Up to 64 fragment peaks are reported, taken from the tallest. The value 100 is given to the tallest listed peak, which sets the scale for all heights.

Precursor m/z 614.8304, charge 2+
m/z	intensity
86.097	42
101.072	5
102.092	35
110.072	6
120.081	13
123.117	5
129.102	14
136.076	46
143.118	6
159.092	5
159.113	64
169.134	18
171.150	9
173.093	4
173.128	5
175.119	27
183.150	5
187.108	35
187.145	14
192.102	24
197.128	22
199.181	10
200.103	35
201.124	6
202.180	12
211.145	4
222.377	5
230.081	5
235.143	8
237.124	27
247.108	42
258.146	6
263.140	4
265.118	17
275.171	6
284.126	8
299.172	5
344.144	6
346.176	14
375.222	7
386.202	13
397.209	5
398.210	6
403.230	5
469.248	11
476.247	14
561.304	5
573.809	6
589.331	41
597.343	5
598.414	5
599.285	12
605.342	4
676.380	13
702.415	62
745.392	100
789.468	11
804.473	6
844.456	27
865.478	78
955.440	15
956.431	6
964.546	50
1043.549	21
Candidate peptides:
1. YTVYLIETAR 99%
Mods: none; Elemental formula: C57H89N13O17; Precursor error: -3.0 ppm; Cleavages seen: 6 of 9; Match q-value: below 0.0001; Protein: CRAL-TRIO domain-containing protein (BJF96_g9034, A0A2J8BSD7); Location: 260-269; Protein's organism: Verticillium dahliae; Order not fixed by the main ion series: Y1-T2, E7-A9
Assigned peaks:
ion	m/z
imm. L/I	86.10
imm. Y	136.08
y1	175.12
a2	237.12
b2-H2O	247.11
b2	265.12
b3-H2O	346.18
y4	476.25
y5	589.33
y6	702.42
y7	865.48
y8	964.55

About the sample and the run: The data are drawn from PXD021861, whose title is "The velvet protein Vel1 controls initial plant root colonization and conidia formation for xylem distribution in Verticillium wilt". This one is from Verticillium dahliae JR2. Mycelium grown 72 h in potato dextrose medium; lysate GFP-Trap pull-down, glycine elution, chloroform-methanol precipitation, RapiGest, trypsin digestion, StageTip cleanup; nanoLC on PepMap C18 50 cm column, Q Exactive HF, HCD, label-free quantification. Sample conditions: strain: JR2; material: mycelium; medium: potato dextrose medium; time: 72 h growth; extract: GFP-Trap affinity pull-down. Digestion was done with trypsin. For these measurements the instrument was Q Exactive HF. Where isotope peaks gave a fragment's charge, it was converted to its singly charged m/z.